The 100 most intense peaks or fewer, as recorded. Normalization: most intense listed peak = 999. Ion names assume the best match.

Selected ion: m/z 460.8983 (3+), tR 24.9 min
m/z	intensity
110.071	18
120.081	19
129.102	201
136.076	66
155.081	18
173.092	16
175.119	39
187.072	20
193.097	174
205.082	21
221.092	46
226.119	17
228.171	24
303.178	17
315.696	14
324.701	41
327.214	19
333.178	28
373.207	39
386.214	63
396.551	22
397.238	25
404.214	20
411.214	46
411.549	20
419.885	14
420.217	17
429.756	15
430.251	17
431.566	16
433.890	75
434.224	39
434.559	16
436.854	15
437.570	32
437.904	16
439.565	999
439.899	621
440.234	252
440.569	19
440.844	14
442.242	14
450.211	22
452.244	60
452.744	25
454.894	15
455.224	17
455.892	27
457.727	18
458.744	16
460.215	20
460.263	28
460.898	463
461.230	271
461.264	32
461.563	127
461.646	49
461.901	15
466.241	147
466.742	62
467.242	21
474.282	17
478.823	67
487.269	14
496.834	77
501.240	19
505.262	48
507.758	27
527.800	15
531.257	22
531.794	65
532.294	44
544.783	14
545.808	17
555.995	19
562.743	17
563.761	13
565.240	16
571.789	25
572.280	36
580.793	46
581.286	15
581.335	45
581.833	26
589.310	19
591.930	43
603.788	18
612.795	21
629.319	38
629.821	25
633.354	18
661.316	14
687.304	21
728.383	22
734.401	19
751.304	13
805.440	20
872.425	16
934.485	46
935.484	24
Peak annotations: y1 at 175.119; y2 at 303.178; y3 at 450.211; y4 at 565.240; y6 at 751.304; y10^2+ at 612.795; b3 at 327.214; b4 at 474.282; b5^2+ at 315.696; b6^2+ at 373.207; b8^2+ at 466.241; b10^2+ at 603.788; y3-64 at 386.214; y4-64 at 501.240; y5-64 at 572.280; y6-64 at 687.304; y10-64^2+ at 580.793; b2-17^2+ at 120.081; b6-17 at 728.383; b8-17^2+ at 457.727; precursor-64^3+ at 439.565; precursor-18^3+ at 454.894; precursor-17^3+ at 455.224; precursor^3+ at 460.898; precursor-64^3+ 13C at 439.899; precursor-64^3+ 13C2 at 440.234; precursor-64^3+ 13C3 at 440.569; precursor^3+ 13C at 461.230; precursor^3+ 13C2 at 461.563; precursor^3+ 13C3 at 461.901; b8^2+ 13C at 466.742; b8^2+ 13C2 at 467.242
Match: RVAFRDADM[Oxidation]QR (prob. 90%)
Modifications: oxidation on M9; Precursor mass error: +0.2 ppm; Protein match: Cytoplasmic 60S subunit biogenesis factor ZNF622 (ZNF622, Q969S3); Protein's organism: Homo sapiens; Residues the ladder does not order: V2-A3

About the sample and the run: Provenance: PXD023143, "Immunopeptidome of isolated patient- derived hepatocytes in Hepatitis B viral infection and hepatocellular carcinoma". Taxon: Homo sapiens. HLA-I immunoprecipitation from isolated hepatocytes; peptides eluted with 0.15% TFA, 10 kDa filtered, C18/HLB desalted; nanoLC (50 cm C18, 2 h gradient) on Orbitrap Fusion Lumos, positive mode, DDA with HCD fragmentation. Sample details: extract: HLA-I bound peptides (immunoprecipitation). Protease treatment was omitted before the peptides were measured. Tandem mass spectra were obtained on Orbitrap Fusion Lumos by means of HCD fragmentation.